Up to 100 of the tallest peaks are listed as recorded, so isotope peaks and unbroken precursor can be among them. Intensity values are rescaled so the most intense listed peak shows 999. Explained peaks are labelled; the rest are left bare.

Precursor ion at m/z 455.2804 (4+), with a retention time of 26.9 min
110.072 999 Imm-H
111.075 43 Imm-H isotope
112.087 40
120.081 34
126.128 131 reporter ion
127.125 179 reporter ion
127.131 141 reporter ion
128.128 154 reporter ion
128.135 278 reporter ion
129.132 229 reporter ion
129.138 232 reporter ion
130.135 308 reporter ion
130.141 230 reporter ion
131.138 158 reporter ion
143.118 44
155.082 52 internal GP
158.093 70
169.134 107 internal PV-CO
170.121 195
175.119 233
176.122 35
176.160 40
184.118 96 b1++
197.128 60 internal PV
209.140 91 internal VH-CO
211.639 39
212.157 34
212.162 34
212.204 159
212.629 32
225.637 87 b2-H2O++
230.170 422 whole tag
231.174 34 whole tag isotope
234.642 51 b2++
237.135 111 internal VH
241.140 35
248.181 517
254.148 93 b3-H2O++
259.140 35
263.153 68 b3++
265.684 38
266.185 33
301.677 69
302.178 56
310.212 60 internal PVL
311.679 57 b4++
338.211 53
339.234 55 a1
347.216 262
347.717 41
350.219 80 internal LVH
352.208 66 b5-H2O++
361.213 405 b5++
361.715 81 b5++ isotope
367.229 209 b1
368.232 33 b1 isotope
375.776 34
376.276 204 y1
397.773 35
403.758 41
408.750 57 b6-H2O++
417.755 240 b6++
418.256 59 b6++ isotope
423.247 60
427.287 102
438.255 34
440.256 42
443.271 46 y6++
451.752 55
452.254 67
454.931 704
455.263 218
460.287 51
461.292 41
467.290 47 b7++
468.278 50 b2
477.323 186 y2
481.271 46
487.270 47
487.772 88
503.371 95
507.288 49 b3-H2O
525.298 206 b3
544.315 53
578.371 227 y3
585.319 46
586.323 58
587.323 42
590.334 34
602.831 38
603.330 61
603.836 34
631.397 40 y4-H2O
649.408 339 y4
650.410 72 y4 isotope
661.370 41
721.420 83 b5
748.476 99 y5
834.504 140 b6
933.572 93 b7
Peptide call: [+229.1629]-HTGPVLVHVATTK[+229.1629]
Conf.: firm, 99%
Also possible: none
Mods: a TMT 6/10/11-plex tag on the N-terminus and a TMT 6/10/11-plex tag on K13
Elemental formula: C77[13C]8H142N20[15N]2O21
Monoisotopic mass: 1817.0929 Da
Error: -0.2 ppm
Measured neutral mass: 1817.092 Da
Residues whose order the peaks leave open: none

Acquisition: In terms of species, the sample is from Synechococcus elongatus PCC 7942 = FACHB-805. Recorded for this sample: strain: PCC 7942. Proteins were cut into peptides with trypsin. Spectrometer: Q Exactive HF.